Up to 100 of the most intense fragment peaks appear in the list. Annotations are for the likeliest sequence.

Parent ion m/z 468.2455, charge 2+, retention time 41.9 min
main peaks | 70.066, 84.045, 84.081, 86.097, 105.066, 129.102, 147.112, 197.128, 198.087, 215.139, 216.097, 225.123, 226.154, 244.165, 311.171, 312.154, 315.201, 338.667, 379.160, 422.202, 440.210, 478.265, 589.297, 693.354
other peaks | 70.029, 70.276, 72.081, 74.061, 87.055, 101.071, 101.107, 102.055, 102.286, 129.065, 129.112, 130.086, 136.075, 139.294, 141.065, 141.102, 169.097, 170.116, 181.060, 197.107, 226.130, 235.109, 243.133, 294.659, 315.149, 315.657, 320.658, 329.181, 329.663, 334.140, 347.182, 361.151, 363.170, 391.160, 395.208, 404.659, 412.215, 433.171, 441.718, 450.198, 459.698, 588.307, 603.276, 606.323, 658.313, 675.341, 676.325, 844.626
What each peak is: {"y2": 244.165, "a2": 215.139, "y6": 693.354, "y4": 478.265, "y3": 315.201, "int. SQ": 216.097, "L/I immonium": 86.097, "y1": 147.112, "b2-18": 225.123, "y2-18": 226.154, "y5-17": 589.297, "y1-18": 129.102, "int. SQY": 379.160, "b3-18": 312.154, "K-17 immonium": 84.081, "b4-18": 440.210, "P immonium": 70.066, "int. SQ-18": 198.087, "E-18 immonium": 84.045, "y6-17(2+)": 338.667, "int. LSQ-18": 311.171, "y5": 606.323, "Q immonium": 101.071, "a1": 102.055, "int. LSQ": 329.181, "b5-18": 603.276, "int. SQYA": 450.198, "b2": 243.133, "y6-17": 676.325, "y1-17": 130.086, "Y immonium": 136.075, "K immonium": 101.107, "y6(2+)": 347.182, "y6-18": 675.341, "int. SQY-18": 361.151, "int. AP": 169.097, "y7-17(2+)": 395.208, "int. YA": 235.109, "int. AP-28": 141.102}
Proposed sequence: ELSQYAPK
How sure: high, 99%
Calculated monoisotopic mass: 934.4760 Da | Precursor mass error: +0.5 ppm | Explained intensity: 79% | Backbone bonds with an ion: 6 of 7 | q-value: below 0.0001 | Protein's organism: Bacillus atrophaeus | Precursor neutral mass: 934.476 Da | Order not fixed by the main ion series: E1-L2

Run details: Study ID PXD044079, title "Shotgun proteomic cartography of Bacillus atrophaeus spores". Material from Bacillus atrophaeus ATCC 9372 was analysed. Recorded for this sample: strain: ATCC 9372; material: spores; extract: SDS-PAGE single band, trypsin digest. Enzyme: trypsin. Analysis was carried out on Q Exactive HF.